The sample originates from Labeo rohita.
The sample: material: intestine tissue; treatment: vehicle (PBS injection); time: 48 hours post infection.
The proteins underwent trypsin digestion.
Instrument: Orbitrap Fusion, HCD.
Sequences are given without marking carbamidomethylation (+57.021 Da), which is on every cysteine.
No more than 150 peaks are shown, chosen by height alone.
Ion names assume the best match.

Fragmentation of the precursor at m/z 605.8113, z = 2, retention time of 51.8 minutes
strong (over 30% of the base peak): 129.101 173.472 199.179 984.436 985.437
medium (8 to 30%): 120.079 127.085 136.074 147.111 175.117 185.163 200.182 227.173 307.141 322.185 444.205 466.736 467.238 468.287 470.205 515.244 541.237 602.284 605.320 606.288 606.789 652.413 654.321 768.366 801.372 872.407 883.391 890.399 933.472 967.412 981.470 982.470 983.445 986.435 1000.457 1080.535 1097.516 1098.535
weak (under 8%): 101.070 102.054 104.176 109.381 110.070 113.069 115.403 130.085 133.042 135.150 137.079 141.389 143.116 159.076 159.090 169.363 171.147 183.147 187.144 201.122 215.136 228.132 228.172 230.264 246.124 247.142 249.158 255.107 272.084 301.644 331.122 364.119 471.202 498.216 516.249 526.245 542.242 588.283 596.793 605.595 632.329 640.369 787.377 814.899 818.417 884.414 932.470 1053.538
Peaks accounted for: a2 199.179 | y8 984.436 | y8+i 985.437 | y1-H2O 129.101 | y3 470.205 | Imm-Y 136.074 | b2 227.173 | y4 541.237 | y2 307.141 | y6 768.366 | y1 147.111 | y7 883.391 | y9 1097.516 | y8-NH3 967.412 | a2+i 200.182 | y5 654.321 | internal ITDN 444.205 | y8+2i 986.435 | internal IT 215.136 | y1-NH3 130.085 | internal NL 228.132 | internal TDN 331.122 | y4+i 542.242 | internal IT-CO 187.144 | prec-H2O(2+) 596.793 | Imm-C(cam) 133.042 | Imm-Y+i 137.079
Peptide: IITDNLAYCK
How sure: 0.99
PTMs: only the fixed ones
Molecular formula: C53H87N13O17S
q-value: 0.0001
Organism: Labeo rohita